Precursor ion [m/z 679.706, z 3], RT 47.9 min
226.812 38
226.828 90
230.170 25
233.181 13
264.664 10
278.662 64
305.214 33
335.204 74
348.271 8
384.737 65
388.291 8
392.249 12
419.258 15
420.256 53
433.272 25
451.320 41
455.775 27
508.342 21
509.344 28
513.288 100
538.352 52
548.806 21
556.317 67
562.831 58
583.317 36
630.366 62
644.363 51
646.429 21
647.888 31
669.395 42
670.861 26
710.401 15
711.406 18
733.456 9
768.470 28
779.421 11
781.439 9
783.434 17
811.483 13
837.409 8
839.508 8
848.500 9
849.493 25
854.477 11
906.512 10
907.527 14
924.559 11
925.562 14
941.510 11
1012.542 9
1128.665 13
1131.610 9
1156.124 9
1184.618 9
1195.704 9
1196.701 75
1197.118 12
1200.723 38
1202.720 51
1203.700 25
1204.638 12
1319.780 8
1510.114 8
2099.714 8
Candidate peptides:
* [TMTpro]-NHLVAADASANMSK[TMTpro] [0.99]
Monoisotopic mass: 2036.0970 Da
Share of listed intensity explained: 44%
Bond coverage: 12 of 13
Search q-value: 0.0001
Source protein: GmrSD restriction endonucleases C-terminal domain-containing protein (Bd1794, Q6MM50)
Position in protein: 198-211
Protein's organism: Bdellovibrio bacteriovorus
Order taken from the database: N11-M12
Labelled peaks: 278.662 -> b2++, 305.214 -> tag ion, 335.204 -> b3++, 384.737 -> b4++, 419.258 -> b1, 420.256 -> b5++, 451.320 -> y1, 455.775 -> b6++, 513.288 -> b7++, 538.352 -> y2, 548.806 -> b8++, 556.317 -> b2, 583.317 -> b9-H2O++, 669.395 -> b3, 768.470 -> b4, 783.434 -> y4, 839.508 -> b5, 854.477 -> y5, 941.510 -> y6, 1012.542 -> y7

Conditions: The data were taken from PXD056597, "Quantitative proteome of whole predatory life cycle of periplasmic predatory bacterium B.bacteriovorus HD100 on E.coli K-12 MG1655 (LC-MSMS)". Organism: Bdellovibrio bacteriovorus HD100. Digestion enzyme: trypsin. Instrument for these spectra: Orbitrap Fusion Lumos.